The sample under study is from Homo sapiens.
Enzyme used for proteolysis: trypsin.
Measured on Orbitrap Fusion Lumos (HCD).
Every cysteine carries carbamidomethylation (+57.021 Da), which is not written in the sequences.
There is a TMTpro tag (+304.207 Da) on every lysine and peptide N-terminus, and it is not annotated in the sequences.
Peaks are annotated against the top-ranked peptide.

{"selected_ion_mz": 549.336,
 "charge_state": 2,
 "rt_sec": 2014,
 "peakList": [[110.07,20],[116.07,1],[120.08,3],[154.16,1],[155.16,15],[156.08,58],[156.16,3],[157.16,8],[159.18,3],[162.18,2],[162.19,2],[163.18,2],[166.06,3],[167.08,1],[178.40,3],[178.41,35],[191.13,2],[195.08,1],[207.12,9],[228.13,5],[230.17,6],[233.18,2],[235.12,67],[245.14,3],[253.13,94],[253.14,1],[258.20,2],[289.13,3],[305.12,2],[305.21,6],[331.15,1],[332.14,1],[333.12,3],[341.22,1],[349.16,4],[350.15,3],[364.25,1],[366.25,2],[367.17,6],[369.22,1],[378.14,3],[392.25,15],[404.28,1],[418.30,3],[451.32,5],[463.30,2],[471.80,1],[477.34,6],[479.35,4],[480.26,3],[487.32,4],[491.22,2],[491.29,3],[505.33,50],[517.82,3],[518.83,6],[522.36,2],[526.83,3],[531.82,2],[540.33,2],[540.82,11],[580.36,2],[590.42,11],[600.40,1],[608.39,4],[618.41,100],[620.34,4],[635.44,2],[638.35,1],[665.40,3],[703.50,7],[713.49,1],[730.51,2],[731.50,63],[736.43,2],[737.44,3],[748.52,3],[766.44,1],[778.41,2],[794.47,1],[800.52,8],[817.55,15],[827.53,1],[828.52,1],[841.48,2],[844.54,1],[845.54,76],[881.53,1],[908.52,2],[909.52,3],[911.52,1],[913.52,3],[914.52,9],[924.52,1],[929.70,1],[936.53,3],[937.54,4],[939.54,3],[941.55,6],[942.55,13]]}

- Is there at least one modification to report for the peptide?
  Nope.

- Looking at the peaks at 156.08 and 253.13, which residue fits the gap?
  The gap is 97.05, which matches proline (P), residue mass 97.05.

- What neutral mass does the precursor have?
  A neutral mass of 1096.657 Da follows from (m/z − 1.00728) × 2.

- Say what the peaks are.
  y1 at 156.08 | y2 at 253.13 | y3 at 367.17 | y4 at 480.26 | b1 at 392.25 | b2 at 505.33 | b3 at 618.41 | b4 at 731.50 | b5 at 845.54 | y2-H2O at 235.12 | y3-H2O at 349.16 | y3-NH3 at 350.15 | b2-H2O at 487.32 | b3-H2O at 600.40 | b4-H2O at 713.49 | b5-H2O at 827.53 | b5-NH3 at 828.52 | a1 at 364.25 | a2 at 477.34 | a3 at 590.42 | a4 at 703.50 | a5 at 817.55 | prec-H2O(2+) at 540.33 | prec-NH3(2+) at 540.82 | int. LN at 228.13 | int. LLN at 341.22 | imm H at 110.07 | whole tag at 305.21

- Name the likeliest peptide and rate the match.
  * SLLLNPH (90%)
* SILLNPH (10%)

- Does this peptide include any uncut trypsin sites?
  No, none.

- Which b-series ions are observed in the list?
  b1, b2, b3, b4 and b5.